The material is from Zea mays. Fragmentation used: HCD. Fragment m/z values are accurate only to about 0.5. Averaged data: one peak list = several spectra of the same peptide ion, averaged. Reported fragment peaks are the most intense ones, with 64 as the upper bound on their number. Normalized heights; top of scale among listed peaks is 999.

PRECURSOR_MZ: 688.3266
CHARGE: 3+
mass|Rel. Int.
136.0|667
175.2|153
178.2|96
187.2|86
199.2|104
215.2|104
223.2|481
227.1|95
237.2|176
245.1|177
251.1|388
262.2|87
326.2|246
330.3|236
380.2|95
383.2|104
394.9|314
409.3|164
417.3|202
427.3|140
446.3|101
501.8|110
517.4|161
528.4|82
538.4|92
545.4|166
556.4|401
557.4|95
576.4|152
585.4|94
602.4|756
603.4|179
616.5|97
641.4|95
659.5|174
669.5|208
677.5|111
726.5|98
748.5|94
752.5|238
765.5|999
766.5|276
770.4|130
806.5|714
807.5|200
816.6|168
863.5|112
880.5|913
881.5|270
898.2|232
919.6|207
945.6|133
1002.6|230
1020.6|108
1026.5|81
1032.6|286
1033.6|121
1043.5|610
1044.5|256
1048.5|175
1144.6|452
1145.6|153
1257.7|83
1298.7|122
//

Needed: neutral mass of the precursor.
That works out to 2061.958 Da: (m/z − 1.00728) × 3.

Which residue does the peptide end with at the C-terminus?
Residue: arginine (R).

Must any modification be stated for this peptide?
None to report.

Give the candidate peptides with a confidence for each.
1. HIPPMTELTYDYGQNQR (prob. 99%)

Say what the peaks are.
y6+ = 765.5; y7+ = 880.5; y5+ = 602.4; b7+ = 806.5; imm. Y = 136.0; y8+ = 1043.5; a2+ = 223.2; y9+ = 1144.6; b2+ = 251.1; y6+ iso1 = 766.5; y7+ iso1 = 881.5; y8+ iso1 = 1044.5; b3-H2O+ or b6-H2O++ = 330.3; b9-H2O+ = 1002.6; b8+ = 919.6; y3+ = 417.3; b7+ iso1 = 807.5; y5+ iso1 = 603.4; b6-H2O+ = 659.5; y4+ = 545.4; y9+ iso1 = 1145.6; y1+ = 175.2; b5+ = 576.4; b4-H2O+ = 427.3; b11+ = 1298.7; y7-NH3+ = 863.5; b6+ = 677.5; b9-H2O++ = 501.8; b9+ = 1020.6; y6++ = 383.2; y5-NH3+ = 585.4; y10+ = 1257.7; y4-NH3+ = 528.4; y8-NH3+ = 1026.5

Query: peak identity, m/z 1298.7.
That peak, m/z 1298.7, is b11+: the first 11 residues (HIPPMTELTYD), charge 1+.